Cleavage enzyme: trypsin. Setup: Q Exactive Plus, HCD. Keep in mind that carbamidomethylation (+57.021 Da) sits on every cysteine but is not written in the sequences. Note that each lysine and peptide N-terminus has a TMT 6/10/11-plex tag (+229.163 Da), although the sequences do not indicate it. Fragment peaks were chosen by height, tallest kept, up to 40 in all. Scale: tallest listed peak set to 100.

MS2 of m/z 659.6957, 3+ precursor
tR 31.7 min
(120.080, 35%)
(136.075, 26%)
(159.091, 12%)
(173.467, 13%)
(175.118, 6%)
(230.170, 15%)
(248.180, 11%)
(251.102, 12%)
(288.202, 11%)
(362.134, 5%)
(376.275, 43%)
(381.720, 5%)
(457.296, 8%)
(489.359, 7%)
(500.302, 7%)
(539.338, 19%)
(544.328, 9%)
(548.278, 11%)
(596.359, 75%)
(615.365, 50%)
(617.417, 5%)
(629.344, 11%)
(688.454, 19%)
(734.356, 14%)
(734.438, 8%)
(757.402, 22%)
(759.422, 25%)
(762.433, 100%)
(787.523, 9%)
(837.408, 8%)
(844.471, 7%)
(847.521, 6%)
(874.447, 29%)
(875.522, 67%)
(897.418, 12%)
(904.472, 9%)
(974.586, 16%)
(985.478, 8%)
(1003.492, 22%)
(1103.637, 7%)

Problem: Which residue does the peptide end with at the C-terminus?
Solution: Lysine, i.e. K.

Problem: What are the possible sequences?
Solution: NLSAFLVEN[Deamidated]YGYK
Certainty: 99%

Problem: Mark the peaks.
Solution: b5 = 762.433 | y3 = 596.359 | b6 = 875.522 | b4 = 615.365 | y1 = 376.275 | imm F = 120.080 | y5 = 874.447 | imm Y = 136.075 | y4 = 759.422 | y6 = 1003.492 | y2 = 539.338 | b7 = 974.586 | intact tag = 230.170 | b3 = 544.328 | b2 = 457.296 | a5 = 734.438 | y6-H2O = 985.478 | b8 = 1103.637 | a6 = 847.521